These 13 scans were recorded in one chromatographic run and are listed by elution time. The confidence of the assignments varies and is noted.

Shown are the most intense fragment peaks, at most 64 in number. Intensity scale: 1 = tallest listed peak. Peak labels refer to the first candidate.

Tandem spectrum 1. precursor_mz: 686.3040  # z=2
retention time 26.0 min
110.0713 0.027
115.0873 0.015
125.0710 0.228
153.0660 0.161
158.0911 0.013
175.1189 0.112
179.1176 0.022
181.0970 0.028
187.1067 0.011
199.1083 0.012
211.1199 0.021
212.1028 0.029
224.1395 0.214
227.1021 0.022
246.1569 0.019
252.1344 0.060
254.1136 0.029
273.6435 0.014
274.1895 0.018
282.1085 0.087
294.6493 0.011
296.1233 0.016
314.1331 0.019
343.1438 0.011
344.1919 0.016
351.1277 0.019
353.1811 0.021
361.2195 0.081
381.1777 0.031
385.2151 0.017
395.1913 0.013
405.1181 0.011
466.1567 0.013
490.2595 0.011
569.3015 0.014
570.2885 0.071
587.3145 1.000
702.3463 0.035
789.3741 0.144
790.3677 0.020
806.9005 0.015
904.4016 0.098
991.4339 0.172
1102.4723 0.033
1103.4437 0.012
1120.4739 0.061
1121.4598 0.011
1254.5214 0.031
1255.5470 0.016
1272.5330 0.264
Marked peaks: none
Leading candidate: no reliable match

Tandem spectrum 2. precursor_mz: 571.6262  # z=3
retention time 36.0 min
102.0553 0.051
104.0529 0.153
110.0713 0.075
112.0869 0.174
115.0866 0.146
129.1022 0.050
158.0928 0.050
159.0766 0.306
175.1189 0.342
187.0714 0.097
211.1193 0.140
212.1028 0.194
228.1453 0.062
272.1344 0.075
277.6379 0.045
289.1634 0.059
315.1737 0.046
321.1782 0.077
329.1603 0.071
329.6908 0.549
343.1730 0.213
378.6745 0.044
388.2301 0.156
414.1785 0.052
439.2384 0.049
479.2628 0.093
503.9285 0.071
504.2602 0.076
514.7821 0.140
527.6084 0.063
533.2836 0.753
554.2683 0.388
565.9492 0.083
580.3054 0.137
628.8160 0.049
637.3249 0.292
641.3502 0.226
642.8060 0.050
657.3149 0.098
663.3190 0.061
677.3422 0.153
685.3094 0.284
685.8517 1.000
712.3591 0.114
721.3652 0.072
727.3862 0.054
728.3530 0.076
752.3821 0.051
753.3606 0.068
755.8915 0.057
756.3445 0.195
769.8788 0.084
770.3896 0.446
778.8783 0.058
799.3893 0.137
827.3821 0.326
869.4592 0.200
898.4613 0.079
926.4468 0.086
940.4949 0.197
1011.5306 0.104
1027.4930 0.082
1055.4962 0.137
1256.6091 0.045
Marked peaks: imm(E) at 102.0553 | imm(M) at 104.0529 | imm(R-NH3) at 112.0869 | y1-NH3 at 158.0928 | a2 at 159.0766 | y1 at 175.1189 | b2 at 187.0714 | b4-NH3^2 at 212.1028 | internal AR at 228.1453 | y2-NH3 at 272.1344 | b5^2 at 277.6379 | y2 at 289.1634 | a3 at 315.1737 | y5-NH3^2 at 321.1782 | y5^2 at 329.6908 | b3 at 343.1730 | b7^2 at 378.6745 | y3 at 388.2301 | internal PNMA at 414.1785 | internal ARPN at 439.2384 | y8^2 at 479.2628 | y9^2 at 514.7821 | y14^3 at 533.2836 | b5 at 554.2683 | prec-NH3^3 at 565.9492 | y10^2 at 580.3054 | y11-NH3^2 at 628.8160 | y11^2 at 637.3249 | y5-NH3 at 641.3502 | a6 at 657.3149 | b12^2 at 663.3190 | y12-NH3^2 at 677.3422 | b6 at 685.3094 | y12^2 at 685.8517 | a7 at 728.3530 | b7 at 756.3445 | b14^2 at 769.8788 | y6-NH3 at 770.3896 | a8 at 799.3893 | b8 at 827.3821 | y7-NH3 at 869.4592 | a9 at 898.4613 | b9 at 926.4468 | y8-NH3 at 940.4949 | y9-NH3 at 1011.5306 | a10 at 1027.4930 | b10 at 1055.4962 | y11-NH3 at 1256.6091
Leading candidate: DARPNMAAVENRVNR
Estimated confidence: 99%
Molecular formula: C68H117N27O23S; Intensity explained: 88%; Backbone bonds with an ion: 13 of 14; Organism: Haloferax volcanii

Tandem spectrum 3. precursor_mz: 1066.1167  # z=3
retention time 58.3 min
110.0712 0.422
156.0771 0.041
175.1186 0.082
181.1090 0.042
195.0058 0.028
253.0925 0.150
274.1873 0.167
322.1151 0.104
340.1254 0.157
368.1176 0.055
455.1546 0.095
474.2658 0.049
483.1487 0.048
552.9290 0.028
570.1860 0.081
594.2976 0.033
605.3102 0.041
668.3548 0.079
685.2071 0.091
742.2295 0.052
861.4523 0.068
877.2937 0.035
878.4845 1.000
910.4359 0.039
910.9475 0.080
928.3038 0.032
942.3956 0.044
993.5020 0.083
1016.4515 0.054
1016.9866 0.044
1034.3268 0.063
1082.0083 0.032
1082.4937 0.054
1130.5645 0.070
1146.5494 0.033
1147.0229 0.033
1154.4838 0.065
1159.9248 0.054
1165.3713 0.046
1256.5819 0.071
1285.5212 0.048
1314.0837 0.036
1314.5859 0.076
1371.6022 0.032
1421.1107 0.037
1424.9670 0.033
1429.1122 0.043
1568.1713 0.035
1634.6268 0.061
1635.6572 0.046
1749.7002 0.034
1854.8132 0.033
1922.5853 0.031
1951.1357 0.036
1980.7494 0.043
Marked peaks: imm(H) at 110.0712 | y1 at 175.1186 | internal DH at 253.0925 | y2 at 274.1873 | b3-H2O at 322.1151 | b3 at 340.1254 | internal DHD at 368.1176 | b4 at 455.1546 | y4 at 474.2658 | internal DHDD at 483.1487 | b5 at 570.1860 | y5-NH3 at 594.2976 | y6 at 668.3548 | b6 at 685.2071 | b7 at 742.2295 | y8-NH3 at 861.4523 | y8 at 878.4845 | y15^2 at 910.4359 | y9 at 993.5020 | b9 at 1034.3268 | y18^2 at 1082.0083 | y10 at 1130.5645 | y19^2 at 1146.5494 | b19^2 at 1159.9248 | b10 at 1165.3713 | y21^2 at 1256.5819 | y22^2 at 1314.0837 | y22^2 13C at 1314.5859 | y23^2 at 1371.6022 | y24^2 at 1429.1122
Leading candidate: SDHDDDGYEMPDREEFQHDPLGHAEVR
Estimated confidence: 99%
Molecular formula: C133H190N40O51S; Intensity explained: 76%; Backbone bonds with an ion: 16 of 26

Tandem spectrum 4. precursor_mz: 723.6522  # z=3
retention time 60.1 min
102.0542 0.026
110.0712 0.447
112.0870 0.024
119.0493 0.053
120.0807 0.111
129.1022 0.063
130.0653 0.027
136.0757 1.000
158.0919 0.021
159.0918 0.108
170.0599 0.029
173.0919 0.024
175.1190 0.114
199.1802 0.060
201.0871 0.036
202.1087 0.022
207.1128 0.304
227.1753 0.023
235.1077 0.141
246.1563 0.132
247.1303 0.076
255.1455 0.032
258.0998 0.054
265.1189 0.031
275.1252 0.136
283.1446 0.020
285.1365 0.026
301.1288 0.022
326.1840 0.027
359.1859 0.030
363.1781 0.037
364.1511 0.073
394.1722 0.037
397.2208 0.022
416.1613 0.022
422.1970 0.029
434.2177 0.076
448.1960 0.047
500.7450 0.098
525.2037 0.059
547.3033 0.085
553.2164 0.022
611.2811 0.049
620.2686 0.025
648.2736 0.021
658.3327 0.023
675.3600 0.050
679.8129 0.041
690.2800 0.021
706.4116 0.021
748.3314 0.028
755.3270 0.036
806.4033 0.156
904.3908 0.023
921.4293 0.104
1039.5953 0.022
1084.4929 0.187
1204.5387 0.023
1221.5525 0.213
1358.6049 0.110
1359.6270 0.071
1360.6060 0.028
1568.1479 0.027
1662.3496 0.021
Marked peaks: imm(E) at 102.0542 | imm(H) at 110.0712 | imm(R-NH3) at 112.0870 | imm(F) at 120.0807 | imm(Y) at 136.0757 | y1-NH3 at 158.0919 | internal AE-CO at 173.0919 | y1 at 175.1190 | internal AE at 201.0871 | a2 at 207.1128 | b2 at 235.1077 | internal HH-CO at 247.1303 | internal HH at 275.1252 | internal FH at 285.1365 | internal HY at 301.1288 | y3 at 363.1781 | b3 at 364.1511 | internal FHH at 422.1970 | y4 at 434.2177 | internal YFH at 448.1960 | y5 at 547.3033 | internal HHYD at 553.2164 | y10^2 at 611.2811 | y6-NH3 at 658.3327 | y6 at 675.3600 | y11^2 at 679.8129 | y12^2 at 748.3314 | y7 at 806.4033 | y8 at 921.4293 | y9 at 1084.4929 | y10 at 1221.5525 | y11 at 1358.6049
Leading candidate: YAEYFHHHYDMQLAGMR
Estimated confidence: 99%
Molecular formula: C98H133N27O26S2; Intensity explained: 75%; Backbone bonds with an ion: 13 of 16

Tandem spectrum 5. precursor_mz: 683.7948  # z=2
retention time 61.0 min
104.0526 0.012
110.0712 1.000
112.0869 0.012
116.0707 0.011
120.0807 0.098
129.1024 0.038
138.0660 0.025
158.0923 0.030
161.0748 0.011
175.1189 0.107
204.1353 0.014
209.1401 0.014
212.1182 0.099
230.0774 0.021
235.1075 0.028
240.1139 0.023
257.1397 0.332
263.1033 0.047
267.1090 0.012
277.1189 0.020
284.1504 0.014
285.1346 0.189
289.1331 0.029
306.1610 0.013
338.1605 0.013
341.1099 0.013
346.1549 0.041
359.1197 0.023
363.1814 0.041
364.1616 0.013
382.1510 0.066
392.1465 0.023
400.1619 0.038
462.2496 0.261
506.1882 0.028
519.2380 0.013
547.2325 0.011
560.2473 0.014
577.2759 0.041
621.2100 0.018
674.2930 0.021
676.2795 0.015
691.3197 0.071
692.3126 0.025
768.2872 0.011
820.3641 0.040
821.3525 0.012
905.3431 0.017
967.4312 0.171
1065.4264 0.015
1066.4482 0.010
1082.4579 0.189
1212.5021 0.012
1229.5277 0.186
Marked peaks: imm(M) at 104.0526 | imm(H) at 110.0712 | imm(R-NH3) at 112.0869 | imm(F) at 120.0807 | y1-NH3 at 158.0923 | y1 at 175.1189 | internal ND at 230.0774 | internal FD-CO at 235.1075 | a2 at 257.1397 | internal FD at 263.1033 | internal FE at 277.1189 | b2 at 285.1346 | y2-NH3 at 289.1331 | y2 at 306.1610 | internal END-H2O at 341.1099 | y3-NH3 at 346.1549 | internal END at 359.1197 | y3 at 363.1814 | b3-H2O at 382.1510 | internal DFE at 392.1465 | b3 at 400.1619 | y4 at 462.2496 | internal DFEN at 506.1882 | a4 at 519.2380 | b4 at 547.2325 | y5-NH3 at 560.2473 | y5 at 577.2759 | y6-NH3 at 674.2930 | b5 at 676.2795 | y6 at 691.3197 | y7 at 820.3641 | b7 at 905.3431 | y8 at 967.4312 | y9-NH3 at 1065.4264 | y9 at 1082.4579 | y10-NH3 at 1212.5021 | y10 at 1229.5277
Leading candidate: HFDFENDVGMR
Estimated confidence: 99%
Molecular formula: C59H83N17O19S; Intensity explained: 90%; Backbone bonds with an ion: 10 of 10

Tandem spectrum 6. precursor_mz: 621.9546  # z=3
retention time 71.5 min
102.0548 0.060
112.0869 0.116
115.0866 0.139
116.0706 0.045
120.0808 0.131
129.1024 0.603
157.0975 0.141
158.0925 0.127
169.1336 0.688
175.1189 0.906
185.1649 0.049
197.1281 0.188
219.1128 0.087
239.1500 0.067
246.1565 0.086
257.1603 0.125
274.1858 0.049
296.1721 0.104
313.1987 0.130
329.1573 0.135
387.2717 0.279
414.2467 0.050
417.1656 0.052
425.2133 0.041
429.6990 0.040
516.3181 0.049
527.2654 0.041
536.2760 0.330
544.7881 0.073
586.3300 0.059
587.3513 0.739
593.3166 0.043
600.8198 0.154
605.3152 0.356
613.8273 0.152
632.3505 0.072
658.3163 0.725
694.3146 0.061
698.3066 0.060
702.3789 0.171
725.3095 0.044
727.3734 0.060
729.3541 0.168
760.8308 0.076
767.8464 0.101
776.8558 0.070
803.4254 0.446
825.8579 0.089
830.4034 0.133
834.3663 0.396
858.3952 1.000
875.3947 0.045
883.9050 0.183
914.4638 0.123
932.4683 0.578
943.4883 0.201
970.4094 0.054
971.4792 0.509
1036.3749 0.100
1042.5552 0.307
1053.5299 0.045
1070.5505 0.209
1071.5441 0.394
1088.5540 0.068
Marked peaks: none
Leading candidate: unassigned

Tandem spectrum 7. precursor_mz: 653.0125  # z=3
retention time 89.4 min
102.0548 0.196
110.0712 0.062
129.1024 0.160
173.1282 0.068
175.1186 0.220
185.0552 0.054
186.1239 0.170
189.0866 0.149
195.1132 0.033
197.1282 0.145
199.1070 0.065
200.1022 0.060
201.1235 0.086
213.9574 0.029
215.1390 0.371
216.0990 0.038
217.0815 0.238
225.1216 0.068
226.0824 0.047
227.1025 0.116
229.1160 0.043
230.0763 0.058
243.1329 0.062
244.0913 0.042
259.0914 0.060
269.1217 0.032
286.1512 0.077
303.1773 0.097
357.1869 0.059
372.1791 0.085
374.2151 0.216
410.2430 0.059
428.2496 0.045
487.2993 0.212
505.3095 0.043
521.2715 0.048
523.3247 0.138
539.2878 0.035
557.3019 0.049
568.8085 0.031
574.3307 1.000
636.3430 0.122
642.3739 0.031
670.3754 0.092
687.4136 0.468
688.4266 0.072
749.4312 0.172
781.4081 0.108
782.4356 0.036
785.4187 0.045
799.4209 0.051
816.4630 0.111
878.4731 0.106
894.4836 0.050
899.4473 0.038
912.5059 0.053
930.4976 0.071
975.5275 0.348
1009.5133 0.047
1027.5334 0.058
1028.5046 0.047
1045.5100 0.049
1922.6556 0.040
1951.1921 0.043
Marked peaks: a1 at 102.0548 | internal LS-CO at 173.1282 | y1 at 175.1186 | internal GK at 186.1239 | internal AQ at 200.1022 | internal LS at 201.1235 | a2 at 215.1390 | internal NE-CO at 216.0990 | b2-H2O at 225.1216 | internal NE-H2O at 226.0824 | internal LD at 229.1160 | internal DN at 230.0763 | b2 at 243.1329 | internal NE at 244.0913 | internal EE at 259.0914 | y2-NH3 at 286.1512 | y2 at 303.1773 | y3-NH3 at 357.1869 | internal LEE at 372.1791 | y3 at 374.2151 | b4-H2O at 410.2430 | b4 at 428.2496 | y4 at 487.2993 | b5-H2O at 523.3247 | y5-NH3 at 557.3019 | y5 at 574.3307 | b6 at 670.3754 | y6 at 687.4136 | b7-H2O at 781.4081 | b7 at 799.4209 | y7 at 816.4630 | b8-H2O at 894.4836 | b8 at 912.5059 | y8 at 930.4976 | b9-H2O at 1009.5133 | b9 at 1027.5334 | y9-NH3 at 1028.5046
Leading candidate: ELGKLEELDNELSLAQR
Estimated confidence: 99%
Molecular formula: C83H141N23O31; Intensity explained: 67%; Backbone bonds with an ion: 13 of 16; Organism: Haloferax volcanii

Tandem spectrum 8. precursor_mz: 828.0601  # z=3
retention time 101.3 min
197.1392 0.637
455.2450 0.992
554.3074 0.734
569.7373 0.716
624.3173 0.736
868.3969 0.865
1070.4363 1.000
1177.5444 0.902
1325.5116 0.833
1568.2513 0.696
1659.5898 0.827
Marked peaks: b4 at 455.2450 | b5 at 554.3074 | y6 at 624.3173 | y10 at 1070.4363
Leading candidate: HAVFVLGNALATAM[+15.9949]SDDEFSSAGR
Estimated confidence: 60%
Competing matches: none of these - 40%

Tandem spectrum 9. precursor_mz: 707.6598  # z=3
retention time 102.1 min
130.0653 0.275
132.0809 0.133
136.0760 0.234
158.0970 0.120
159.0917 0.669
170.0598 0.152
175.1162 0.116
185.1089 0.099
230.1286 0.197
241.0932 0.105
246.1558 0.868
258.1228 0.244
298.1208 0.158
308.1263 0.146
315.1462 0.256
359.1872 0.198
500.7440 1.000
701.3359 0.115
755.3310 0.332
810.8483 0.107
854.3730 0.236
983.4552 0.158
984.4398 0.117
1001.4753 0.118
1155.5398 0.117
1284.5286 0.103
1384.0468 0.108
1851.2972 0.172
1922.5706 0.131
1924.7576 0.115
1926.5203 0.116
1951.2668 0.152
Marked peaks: imm(Y) at 136.0760 | imm(W) at 159.0917 | y1 at 175.1162 | a2 at 230.1286 | y2 at 246.1558 | b2 at 258.1228 | internal SGY at 308.1263 | b3 at 315.1462 | y6^2 at 359.1872 | y9^2 at 500.7440 | y16^2 at 854.3730 | y9-NH3 at 983.4552 | y12-NH3 at 1284.5286
Leading candidate: WAGVSGYVEGDPADAERDAR
Estimated confidence: 90%
Molecular formula: C90H133N27O33; Intensity explained: 62%; Backbone bonds with an ion: 7 of 19

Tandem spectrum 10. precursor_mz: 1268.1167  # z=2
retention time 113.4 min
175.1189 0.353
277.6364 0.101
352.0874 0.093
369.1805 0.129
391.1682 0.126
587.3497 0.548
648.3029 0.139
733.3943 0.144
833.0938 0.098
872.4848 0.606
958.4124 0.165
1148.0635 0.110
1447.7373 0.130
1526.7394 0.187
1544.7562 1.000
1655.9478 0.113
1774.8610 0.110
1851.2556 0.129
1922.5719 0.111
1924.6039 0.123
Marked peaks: y1 at 175.1189 | b3-NH3 at 369.1805 | y5 at 587.3497 | b5 at 648.3029 | y8 at 872.4848 | y14-H2O at 1526.7394 | y14 at 1544.7562 | y16 at 1774.8610
Leading candidate: KEQFDLTEPPESFDGLDVVVDR
Estimated confidence: 90%
Molecular formula: C112H171N27O40; Intensity explained: 68%; Backbone bonds with an ion: 6 of 21; Organism: Haloferax volcanii

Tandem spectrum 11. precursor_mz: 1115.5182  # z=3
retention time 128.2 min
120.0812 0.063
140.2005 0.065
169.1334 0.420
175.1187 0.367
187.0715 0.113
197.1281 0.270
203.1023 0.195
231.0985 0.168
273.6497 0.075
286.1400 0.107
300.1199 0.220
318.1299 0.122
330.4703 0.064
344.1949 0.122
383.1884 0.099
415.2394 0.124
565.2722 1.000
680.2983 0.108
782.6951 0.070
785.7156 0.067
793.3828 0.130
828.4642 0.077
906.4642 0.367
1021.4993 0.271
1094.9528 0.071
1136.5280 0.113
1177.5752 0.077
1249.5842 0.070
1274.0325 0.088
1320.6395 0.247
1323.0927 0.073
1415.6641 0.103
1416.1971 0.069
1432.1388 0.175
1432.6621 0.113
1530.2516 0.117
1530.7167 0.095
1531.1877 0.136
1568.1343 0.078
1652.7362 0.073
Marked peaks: none
Leading candidate: none found

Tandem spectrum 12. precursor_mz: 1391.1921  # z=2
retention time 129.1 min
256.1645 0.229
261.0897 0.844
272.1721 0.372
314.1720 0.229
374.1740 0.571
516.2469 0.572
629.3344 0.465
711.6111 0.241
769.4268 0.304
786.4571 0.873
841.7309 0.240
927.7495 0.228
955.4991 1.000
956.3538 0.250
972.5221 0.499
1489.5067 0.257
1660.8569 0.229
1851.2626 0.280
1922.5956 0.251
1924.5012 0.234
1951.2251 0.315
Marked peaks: internal LAA at 256.1645 | b2 at 261.0897 | y2 at 272.1721 | internal ELA at 314.1720 | b3 at 374.1740 | b5 at 516.2469 | b6 at 629.3344 | y7-NH3 at 769.4268 | y7 at 786.4571 | y9-NH3 at 955.4991 | y9 at 972.5221
Leading candidate: MELAAIEDLIESHIEDADATVSRPR
Estimated confidence: 90%
Molecular formula: C117H193N33O43S; Intensity explained: 70%; Backbone bonds with an ion: 7 of 24; Organism: Haloferax volcanii

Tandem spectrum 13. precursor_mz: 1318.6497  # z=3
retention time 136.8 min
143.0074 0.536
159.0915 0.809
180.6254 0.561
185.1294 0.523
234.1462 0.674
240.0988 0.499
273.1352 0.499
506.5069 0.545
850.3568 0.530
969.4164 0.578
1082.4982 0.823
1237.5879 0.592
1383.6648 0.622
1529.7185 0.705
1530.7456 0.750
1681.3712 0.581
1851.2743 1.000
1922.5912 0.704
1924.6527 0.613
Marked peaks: imm(W) at 159.0915 | b2 at 185.1294 | y2 at 234.1462 | b9-H2O at 850.3568 | b10 at 969.4164 | b11 at 1082.4982 | b14-H2O at 1383.6648 | b16 at 1529.7185
Leading candidate: ALGDTGHESTIATFGAIALNWLEQEGANQM[+15.9949]VEHVLSK
Estimated confidence: 60%
Competing matches: none of these - 40%

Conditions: The sample comes from Haloferax volcanii. Sample details: material: cytoplasmic extract, nickel affinity eluate; extract: His6-tag co-affinity isolation, tryptic digest. Enzymatic digestion was performed using trypsin. The fragmentation method was HCD, and the measurements were made on LTQ Orbitrap Velos.